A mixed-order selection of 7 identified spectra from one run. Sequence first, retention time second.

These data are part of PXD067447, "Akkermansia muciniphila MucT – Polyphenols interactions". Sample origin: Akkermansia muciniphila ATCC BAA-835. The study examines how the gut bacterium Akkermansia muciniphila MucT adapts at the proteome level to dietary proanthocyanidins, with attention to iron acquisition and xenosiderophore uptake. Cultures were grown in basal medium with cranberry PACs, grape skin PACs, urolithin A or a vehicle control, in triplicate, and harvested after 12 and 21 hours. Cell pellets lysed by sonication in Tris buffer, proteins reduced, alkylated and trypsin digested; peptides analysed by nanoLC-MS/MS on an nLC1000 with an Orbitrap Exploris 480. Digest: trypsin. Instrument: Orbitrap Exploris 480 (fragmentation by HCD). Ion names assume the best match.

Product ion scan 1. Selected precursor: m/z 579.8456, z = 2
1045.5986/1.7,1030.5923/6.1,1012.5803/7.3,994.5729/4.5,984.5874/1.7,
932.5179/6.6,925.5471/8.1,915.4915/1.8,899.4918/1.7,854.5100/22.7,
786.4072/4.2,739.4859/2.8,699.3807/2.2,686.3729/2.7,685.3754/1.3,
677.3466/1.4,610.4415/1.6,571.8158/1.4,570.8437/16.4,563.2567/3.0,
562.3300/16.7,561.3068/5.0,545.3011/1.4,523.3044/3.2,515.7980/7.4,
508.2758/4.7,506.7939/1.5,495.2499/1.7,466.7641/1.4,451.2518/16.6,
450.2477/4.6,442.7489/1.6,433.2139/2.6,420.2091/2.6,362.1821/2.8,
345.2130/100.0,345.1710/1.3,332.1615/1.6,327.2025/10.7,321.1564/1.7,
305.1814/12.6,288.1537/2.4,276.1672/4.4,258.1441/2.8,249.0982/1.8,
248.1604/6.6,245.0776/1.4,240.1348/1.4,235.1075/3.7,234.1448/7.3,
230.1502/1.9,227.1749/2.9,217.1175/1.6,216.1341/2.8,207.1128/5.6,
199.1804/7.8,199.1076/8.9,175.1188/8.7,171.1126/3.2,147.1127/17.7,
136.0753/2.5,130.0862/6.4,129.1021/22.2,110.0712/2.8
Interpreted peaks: 147.1127 y1 +K; 234.1448 y2 +S; 305.1814 y3 +A; 420.2091 y4 +D; 677.3466 y6 +KE; 932.5179 y8 +VR; 466.7641 y8++; 1045.5986 y9 +I; 523.3044 y9++; 227.1749 b2 +II; 610.4415 b5 +VRK; 739.4859 b6 +E; 854.5100 b7 +D; 925.5471 b8 +A; 1012.5803 b9 +S; 506.7939 b9++; 129.1021 y1-H2O; 130.0862 y1-NH3; 216.1341 y2-H2O; 217.1175 y2-NH3; 288.1537 y3-NH3; 915.4915 y8-NH3; 994.5729 b9-H2O; 199.1804 a2; 984.5874 a9; 570.8437 prec-H2O++
Peptide: IIVRKEDASK (very high)
RT (min): 7.4

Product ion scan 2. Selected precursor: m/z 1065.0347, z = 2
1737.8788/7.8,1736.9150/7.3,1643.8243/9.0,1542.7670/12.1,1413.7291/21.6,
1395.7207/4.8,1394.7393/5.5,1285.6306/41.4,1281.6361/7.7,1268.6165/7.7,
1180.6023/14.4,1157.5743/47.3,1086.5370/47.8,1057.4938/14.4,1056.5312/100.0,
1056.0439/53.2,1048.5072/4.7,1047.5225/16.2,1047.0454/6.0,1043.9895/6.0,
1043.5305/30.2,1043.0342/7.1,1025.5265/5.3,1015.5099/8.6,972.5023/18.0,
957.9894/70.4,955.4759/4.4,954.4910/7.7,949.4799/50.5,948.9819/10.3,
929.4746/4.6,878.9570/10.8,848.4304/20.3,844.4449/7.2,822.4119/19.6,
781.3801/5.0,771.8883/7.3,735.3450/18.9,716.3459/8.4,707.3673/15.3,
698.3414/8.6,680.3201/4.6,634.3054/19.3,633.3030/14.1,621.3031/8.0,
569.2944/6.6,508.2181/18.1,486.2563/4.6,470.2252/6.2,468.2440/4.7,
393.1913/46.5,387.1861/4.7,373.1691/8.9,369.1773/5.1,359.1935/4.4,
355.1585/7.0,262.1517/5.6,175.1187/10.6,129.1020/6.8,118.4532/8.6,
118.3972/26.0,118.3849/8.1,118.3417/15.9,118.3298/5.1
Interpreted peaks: 175.1187 y1 +R; 262.1517 y2 +S; 393.1913 y3 +M; 508.2181 y4 +D; 621.3031 y5 +I; 735.3450 y6 +N; 848.4304 y7 +L; 949.4799 y8 +T; 1086.5370 y9 +H; 1157.5743 y10 +A; 1285.6306 y11 +Q; 1413.7291 y12 +K; 707.3673 y12++; 1542.7670 y13 +E; 771.8883 y13++; 1643.8243 y14 +T; 822.4119 y14++; 878.9570 y15++ +L; 929.4746 y16++ +T; 957.9894 y17++ +G; 1015.5099 y18++ +D; 373.1691 b4; 486.2563 b5 +L; 716.3459 b7 +TE; 844.4449 b8 +K; 972.5023 b9 +Q; 1043.5305 b10 +A; 1180.6023 b11 +H; 1281.6361 b12 +T; 1394.7393 b13 +L; 1268.6165 y11-NH3; 1395.7207 y12-H2O; 948.9819 y17-H2O++; 355.1585 b4-H2O; 468.2440 b5-H2O; 569.2944 b6-H2O; 698.3414 b7-H2O; 954.4910 b9-H2O; 955.4759 b9-NH3; 1025.5265 b10-H2O; 1056.0439 prec-H2O++; 1056.5312 prec-NH3++; 359.1935 int TEK; 387.1861 int DGTL
Peptide: VDGTLTEKQAHTLNIDMSR (very high)
RT (min): 21.6

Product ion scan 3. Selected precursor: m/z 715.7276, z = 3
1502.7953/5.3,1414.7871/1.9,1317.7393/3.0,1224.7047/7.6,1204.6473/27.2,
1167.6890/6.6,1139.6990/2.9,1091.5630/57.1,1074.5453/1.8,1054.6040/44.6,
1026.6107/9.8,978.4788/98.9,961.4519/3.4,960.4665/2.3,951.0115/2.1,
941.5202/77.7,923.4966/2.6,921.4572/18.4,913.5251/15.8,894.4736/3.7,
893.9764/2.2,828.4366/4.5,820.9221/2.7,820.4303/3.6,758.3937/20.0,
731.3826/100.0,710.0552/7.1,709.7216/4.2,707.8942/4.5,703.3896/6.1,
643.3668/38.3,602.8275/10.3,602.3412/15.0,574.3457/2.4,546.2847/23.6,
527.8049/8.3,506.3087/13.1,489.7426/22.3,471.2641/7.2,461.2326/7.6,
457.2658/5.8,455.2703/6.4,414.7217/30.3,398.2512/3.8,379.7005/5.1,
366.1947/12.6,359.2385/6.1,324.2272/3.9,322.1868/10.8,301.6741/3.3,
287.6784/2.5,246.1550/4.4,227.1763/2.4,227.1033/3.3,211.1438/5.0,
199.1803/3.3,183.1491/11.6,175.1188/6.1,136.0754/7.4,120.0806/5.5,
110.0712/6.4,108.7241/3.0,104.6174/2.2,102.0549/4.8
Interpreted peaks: 175.1188 y1 +R; 246.1550 y2 +A; 359.2385 y3 +L; 506.3087 y4 +F; 643.3668 y5 +H; 322.1868 y5++; 758.3937 y6 +D; 379.7005 y6++; 921.4572 y7 +Y; 461.2326 y7++; 978.4788 y8 +G; 489.7426 y8++; 1091.5630 y9 +L; 546.2847 y9++; 1204.6473 y10 +L; 602.8275 y10++; 1317.7393 y11 +I; 1414.7871 y12 +P; 707.8942 y12++; 398.2512 b3 +RLQ; 455.2703 b4 +G; 602.3412 b5 +F; 301.6741 b5++; 731.3826 b6 +E; 366.1947 b6++; 828.4366 b7 +P; 414.7217 b7++; 941.5202 b8 +I; 471.2641 b8++; 1054.6040 b9 +L; 527.8049 b9++; 1167.6890 b10 +L; 1224.7047 b11 +G; 1502.7953 b13 +YD; 820.4303 b14++ +H; 960.4665 y8-H2O; 961.4519 y8-NH3; 1074.5453 y9-NH3; 574.3457 a5; 703.3896 a6; 913.5251 a8; 1026.6107 a9; 1139.6990 a10; 709.7216 prec-H2O+++; 710.0552 prec-NH3+++; 183.1491 int PI-CO; 199.1803 int IL-CO; 211.1438 int PI; 227.1033 int EP; 227.1763 int IL; 324.2272 int PIL; 102.0549 immonium E; 110.0712 immonium H; 120.0806 immonium F; 136.0754 immonium Y
Peptide: RLQGFEPILLGYDHFLAR (very high)
RT (min): 41.4

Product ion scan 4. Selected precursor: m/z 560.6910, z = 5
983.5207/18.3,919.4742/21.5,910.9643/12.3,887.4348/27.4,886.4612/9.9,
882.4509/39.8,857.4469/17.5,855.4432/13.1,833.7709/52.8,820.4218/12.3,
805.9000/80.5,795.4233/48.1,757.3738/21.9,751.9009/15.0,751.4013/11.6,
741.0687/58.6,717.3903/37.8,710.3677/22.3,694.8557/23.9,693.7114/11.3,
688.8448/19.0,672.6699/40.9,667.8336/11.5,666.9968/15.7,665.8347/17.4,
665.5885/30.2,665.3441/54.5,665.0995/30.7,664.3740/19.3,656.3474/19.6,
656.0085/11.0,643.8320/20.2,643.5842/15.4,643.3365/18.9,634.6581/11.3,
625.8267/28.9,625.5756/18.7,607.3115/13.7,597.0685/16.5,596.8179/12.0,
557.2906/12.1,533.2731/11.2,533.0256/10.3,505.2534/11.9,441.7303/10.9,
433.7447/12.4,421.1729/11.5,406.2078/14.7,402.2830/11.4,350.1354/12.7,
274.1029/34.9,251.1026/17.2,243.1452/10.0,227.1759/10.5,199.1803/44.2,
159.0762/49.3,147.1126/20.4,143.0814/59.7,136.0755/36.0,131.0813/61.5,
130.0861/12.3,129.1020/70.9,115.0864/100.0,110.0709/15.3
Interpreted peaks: 147.1126 y1 +K; 402.2830 y3 +RV; 664.3740 y5 +FD; 795.4233 y6 +M; 882.4509 y7 +S; 441.7303 y7++; 694.8557 y11++; 751.4013 y12++ +I; 855.4432 y14++ +AH; 919.4742 y15++ +Q; 983.5207 y16++ +K; 656.0085 y16+++; 693.7114 y17+++ +L; 717.3903 y18+++ +A; 741.0687 y19+++ +A; 833.7709 y21+++ +DY; 857.4469 y22+++ +A; 886.4612 y23+++ +S; 143.0814 b2 +AA; 129.1020 y1-H2O; 130.0861 y1-NH3; 910.9643 y15-NH3++; 115.0864 a2; 557.2906 prec-NH3^5; 131.0813 int AS-CO; 159.0762 int AS; 274.1029 int SAD; 350.1354 int ADY; 421.1729 int ADYA; 110.0709 immonium H; 136.0755 immonium Y; 656.3474 y16+++ M+1; 751.9009 y12++ M+1
Peptide: AASADYAALKQAHISQYKSMFDRVK (very high)
RT (min): 26.6

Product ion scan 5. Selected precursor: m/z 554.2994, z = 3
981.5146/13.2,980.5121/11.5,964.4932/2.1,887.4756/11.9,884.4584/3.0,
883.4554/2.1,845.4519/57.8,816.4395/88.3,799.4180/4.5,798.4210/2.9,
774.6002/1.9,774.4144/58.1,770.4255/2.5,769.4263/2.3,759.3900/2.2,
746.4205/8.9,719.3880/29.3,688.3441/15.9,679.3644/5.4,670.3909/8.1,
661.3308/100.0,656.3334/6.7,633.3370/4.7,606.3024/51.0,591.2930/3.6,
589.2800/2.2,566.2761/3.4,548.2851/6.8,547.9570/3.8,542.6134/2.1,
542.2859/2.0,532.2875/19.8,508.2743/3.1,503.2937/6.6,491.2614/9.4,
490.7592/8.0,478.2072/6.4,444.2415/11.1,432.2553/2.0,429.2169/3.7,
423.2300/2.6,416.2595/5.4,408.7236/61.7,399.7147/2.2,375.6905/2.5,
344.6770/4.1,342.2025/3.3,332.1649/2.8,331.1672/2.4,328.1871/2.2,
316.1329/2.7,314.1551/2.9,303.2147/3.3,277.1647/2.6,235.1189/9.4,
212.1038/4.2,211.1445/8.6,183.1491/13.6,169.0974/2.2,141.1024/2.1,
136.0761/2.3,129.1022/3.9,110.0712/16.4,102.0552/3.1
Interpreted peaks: 303.2147 y2 +RK; 432.2553 y3 +E; 503.2937 y4 +A; 606.3024 y5 +C; 719.3880 y6 +L; 816.4395 y7 +P; 408.7236 y7++; 887.4756 y8 +A; 444.2415 y8++; 532.2875 b4; 661.3308 b5 +E; 331.1672 b5++; 774.4144 b6 +I; 845.4519 b7 +A; 423.2300 b7++; 129.1022 y1-H2O; 589.2800 y5-NH3; 799.4180 y7-NH3; 399.7147 y7-H2O++; 633.3370 a5; 746.4205 a6; 141.1024 int AP-CO; 169.0974 int AP; 183.1491 int PL-CO; 211.1445 int PL; 314.1551 int PLC; 102.0552 immonium E
Peptide: RLFDEIAPLCAERK (very high)
RT (min): 29.2

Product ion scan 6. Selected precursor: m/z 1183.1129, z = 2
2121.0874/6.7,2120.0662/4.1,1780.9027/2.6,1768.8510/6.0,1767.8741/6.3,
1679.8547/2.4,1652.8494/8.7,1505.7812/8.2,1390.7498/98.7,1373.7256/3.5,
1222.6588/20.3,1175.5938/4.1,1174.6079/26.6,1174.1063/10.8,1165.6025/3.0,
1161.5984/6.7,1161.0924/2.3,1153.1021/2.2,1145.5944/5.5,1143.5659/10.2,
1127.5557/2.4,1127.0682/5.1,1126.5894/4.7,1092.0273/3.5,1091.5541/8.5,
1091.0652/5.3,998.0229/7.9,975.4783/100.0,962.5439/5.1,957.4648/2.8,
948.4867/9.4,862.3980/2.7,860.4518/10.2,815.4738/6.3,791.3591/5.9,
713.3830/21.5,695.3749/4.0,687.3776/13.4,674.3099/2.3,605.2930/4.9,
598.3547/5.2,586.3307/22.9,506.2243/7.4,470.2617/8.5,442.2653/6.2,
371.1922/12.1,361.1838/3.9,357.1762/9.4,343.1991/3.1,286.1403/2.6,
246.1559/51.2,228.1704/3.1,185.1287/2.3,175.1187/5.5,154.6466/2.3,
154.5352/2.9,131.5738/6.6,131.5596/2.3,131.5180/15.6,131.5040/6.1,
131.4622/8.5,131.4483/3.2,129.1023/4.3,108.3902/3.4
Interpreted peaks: 175.1187 y1 +R; 246.1559 y2 +A; 361.1838 y3 +D; 586.3307 y5 +PK; 687.3776 y6 +T; 815.4738 y7 +K; 962.5439 y8 +F; 1222.6588 y10 +PY; 1390.7498 y12 +PA; 1505.7812 y13 +D; 1652.8494 y14 +F; 1767.8741 y15 +D; 948.4867 y16++ +K; 998.0229 y17++ +V; 185.1287 b2 +IA; 371.1922 b4 +GE; 470.2617 b5 +V; 598.3547 b6 +K; 713.3830 b7 +D; 860.4518 b8 +F; 975.4783 b9 +D; 1143.5659 b11 +PA; 2120.0662 b19; 1373.7256 y12-NH3; 695.3749 b7-H2O; 957.4648 b9-H2O; 343.1991 a4; 442.2653 a5; 1174.1063 prec-H2O++; 1174.6079 prec-NH3++; 228.1704 int VK; 286.1403 int GEV; 357.1762 int AGEV; 506.2243 int KDFD; 2121.0874 b19 M+1
Peptide: IAGEVKDFDPAPYFKTPKDAR (very high)
RT (min): 25.9

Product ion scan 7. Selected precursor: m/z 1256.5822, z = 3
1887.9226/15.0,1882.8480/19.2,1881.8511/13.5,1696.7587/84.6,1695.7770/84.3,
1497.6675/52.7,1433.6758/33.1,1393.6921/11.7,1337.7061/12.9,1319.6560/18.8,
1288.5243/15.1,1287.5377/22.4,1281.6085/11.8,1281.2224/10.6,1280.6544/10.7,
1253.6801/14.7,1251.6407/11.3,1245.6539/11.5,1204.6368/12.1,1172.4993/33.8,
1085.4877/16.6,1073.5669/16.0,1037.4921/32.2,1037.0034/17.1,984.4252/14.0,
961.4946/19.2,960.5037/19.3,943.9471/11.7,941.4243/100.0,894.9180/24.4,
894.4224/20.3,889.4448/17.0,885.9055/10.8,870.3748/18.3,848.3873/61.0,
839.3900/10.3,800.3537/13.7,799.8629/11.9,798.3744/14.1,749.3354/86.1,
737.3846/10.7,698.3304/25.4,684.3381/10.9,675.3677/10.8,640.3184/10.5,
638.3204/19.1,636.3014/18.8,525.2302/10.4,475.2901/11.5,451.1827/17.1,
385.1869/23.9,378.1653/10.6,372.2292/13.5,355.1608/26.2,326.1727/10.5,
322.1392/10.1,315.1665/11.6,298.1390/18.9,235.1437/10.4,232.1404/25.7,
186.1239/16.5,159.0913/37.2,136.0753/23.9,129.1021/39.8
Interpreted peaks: 232.1404 y2 +GR; 698.3304 y6; 870.3748 y8 +GD; 984.4252 y9 +N; 1085.4877 y10 +T; 1172.4993 y11 +S; 1287.5377 y12 +D; 1497.6675 y14 +PL; 749.3354 y14++; 799.8629 y15++ +T; 1695.7770 y16 +P; 848.3873 y16++; 1881.8511 y17 +W; 941.4243 y17++; 322.1392 b3 +SAY; 451.1827 b4 +E; 636.3014 b6 +GK; 889.4448 b9 +PGV; 1073.5669 b11 +AL; 1319.6560 b13 +MD; 1433.6758 b14 +N; 894.4224 b18++; 943.9471 b19++ +V; 1037.0034 b20++ +W; 839.3900 y16-H2O++; 885.9055 b18-NH3++; 186.1239 int GK; 298.1390 int PAE; 315.1665 int EGK; 326.1727 int PLD; 355.1608 int PAEG; 385.1869 int WPT; 136.0753 immonium Y; 159.0913 immonium W; 894.9180 b18++ M+1; 1882.8480 y17 M+1
Peptide: SAYEGKPGVALMDNPAEGVWPTPLDSTNGDTCYVGR (very high)
RT (min): 37.8